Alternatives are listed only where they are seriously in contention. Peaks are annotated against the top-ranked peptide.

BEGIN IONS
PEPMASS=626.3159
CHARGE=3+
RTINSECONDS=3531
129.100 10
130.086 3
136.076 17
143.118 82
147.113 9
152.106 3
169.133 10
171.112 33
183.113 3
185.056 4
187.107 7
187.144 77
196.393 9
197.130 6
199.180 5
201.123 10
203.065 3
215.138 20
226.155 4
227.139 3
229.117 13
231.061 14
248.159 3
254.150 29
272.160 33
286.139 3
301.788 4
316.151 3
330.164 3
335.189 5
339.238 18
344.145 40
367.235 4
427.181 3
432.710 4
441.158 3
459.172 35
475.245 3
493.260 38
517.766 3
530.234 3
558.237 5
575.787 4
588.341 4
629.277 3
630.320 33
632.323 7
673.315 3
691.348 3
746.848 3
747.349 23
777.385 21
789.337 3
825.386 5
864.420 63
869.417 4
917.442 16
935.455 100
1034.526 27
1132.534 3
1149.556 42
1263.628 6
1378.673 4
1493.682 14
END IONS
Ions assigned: y(1)-NH3 (130.086), a(2) (143.118), y(1) (147.113), b(2) (171.112), int LT-CO (187.144), int LT-H2O (197.130), int ID-CO (201.123), int DD-CO (203.065), int LT (215.138), int ID (229.117), int DD (231.061), y(2) (248.159), b(3)-H2O (254.150), b(3) (272.160), int DVA (286.139), int TID (330.164), y(3) (335.189), int IDD (344.145), b(4)-H2O (367.235), y(8)(2+) (432.710), int DDLD (459.172), y(5) (493.260), y(10)(2+) (517.766), y(6) (630.320), y(14)(2+) (746.848), y(7) (777.385), y(8) (864.420), y(9)-H2O (917.442), y(9) (935.455), y(10) (1034.526), y(11)-NH3 (1132.534), y(11) (1149.556)
Putative peptide: GLTIDDLDVASFHGTSTK [very high]
Molecular formula: C81H129N21O30 | Calculated mass: 1875.9214 Da | Mass error: +2.4 ppm | Bond coverage: 13 of 17 | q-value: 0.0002 | Taxon: Sordaria macrospora | Residues the ladder does not order: G1-L2, D5-L7, G14-T15

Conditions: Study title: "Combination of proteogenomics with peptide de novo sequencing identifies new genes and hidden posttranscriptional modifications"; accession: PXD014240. The sample originates from Sordaria macrospora. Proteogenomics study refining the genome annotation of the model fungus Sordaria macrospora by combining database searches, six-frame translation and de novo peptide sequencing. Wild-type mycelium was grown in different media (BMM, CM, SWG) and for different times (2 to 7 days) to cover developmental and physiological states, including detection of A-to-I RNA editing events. Experimental condition: strain: R19027 (wild type); genotype: wild type; genome: PRJNA391581; material: mycelium; time: 7 days; medium: BMM liquid medium; method: trypsin digestion, pH 8. Protein digestion was performed with trypsin.